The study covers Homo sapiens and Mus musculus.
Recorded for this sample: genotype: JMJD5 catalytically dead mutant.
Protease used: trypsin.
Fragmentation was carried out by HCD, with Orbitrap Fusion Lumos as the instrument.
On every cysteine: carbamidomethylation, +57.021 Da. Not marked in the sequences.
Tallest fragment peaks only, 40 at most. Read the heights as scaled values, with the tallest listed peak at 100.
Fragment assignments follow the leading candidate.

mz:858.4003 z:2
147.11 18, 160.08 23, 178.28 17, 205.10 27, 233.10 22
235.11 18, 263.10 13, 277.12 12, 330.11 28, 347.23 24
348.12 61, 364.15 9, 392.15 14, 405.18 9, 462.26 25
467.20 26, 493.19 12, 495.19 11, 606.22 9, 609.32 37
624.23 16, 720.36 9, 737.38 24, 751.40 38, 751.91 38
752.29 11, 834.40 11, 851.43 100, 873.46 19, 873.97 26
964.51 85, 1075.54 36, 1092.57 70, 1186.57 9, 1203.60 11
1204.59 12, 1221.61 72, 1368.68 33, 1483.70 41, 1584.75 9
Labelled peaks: y1 (147.11) | a2 (205.10) | b2 (233.10) | internal DF-CO (235.11) | internal DF (263.10) | internal FE (277.12) | b3-H2O (330.11) | y3 (347.23) | b3 (348.12) | internal TDF (364.15) | internal DFE (392.15) | internal FEQ (405.18) | y4 (462.26) | a4 (467.20) | internal TDFE (493.19) | b4 (495.19) | b5-H2O (606.22) | y5 (609.32) | b5 (624.23) | y6-NH3 (720.36) | y6 (737.38) | b6 (752.29) | y7-NH3 (834.40) | y7 (851.43) | y8 (964.51) | y9-NH3 (1075.54) | y9 (1092.57) | y10-H2O (1203.60) | y10-NH3 (1204.59) | y10 (1221.61) | y11 (1368.68) | y12 (1483.70) | y13 (1584.75)
Shortlist:
1) MTDFEQLNQFDSIK: 0.99
PTMs: none | Chemical formula: C75H114N18O26S | Theoretical neutral mass: 1714.7872 Da | Precursor error: -0.7 ppm | Matched intensity: 84% | Cleavages seen: 12 of 13 | Source protein: Chromodomain-helicase-DNA-binding protein 9 (CHD9, Q3L8U1) | Position in protein: 65-78 | Organism: Homo sapiens | Residues whose order the peaks leave open: S12-I13